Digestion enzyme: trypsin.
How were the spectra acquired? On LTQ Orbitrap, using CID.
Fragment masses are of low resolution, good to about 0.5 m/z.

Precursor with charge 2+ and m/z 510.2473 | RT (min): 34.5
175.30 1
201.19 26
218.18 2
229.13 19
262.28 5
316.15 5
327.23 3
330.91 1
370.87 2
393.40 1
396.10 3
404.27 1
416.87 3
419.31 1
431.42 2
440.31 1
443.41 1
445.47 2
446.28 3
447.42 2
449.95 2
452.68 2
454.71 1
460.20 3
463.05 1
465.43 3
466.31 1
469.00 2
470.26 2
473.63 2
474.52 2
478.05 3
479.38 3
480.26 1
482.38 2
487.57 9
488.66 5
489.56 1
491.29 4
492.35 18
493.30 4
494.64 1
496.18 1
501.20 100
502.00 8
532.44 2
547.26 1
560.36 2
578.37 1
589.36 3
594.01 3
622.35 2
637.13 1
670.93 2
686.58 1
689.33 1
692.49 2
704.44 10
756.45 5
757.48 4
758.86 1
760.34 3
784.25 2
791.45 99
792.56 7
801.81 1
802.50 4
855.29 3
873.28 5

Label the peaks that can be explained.
| m/z | ion |
|---|---|
| 589.36 | y(5) |
| 704.44 | y(6) |
| 791.45 | y(7) |
| 229.13 | b(2) |
| 316.15 | b(3) |
| 802.50 | b(7) |
| 873.28 | b(8) |
| 201.19 | a(2) or y(2)-NH3 |
| 501.20 | prec-H2O(2+) |
| 792.56 | y(7) M+1 |

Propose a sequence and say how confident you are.
* DLSDEEIAK (confidence 99%)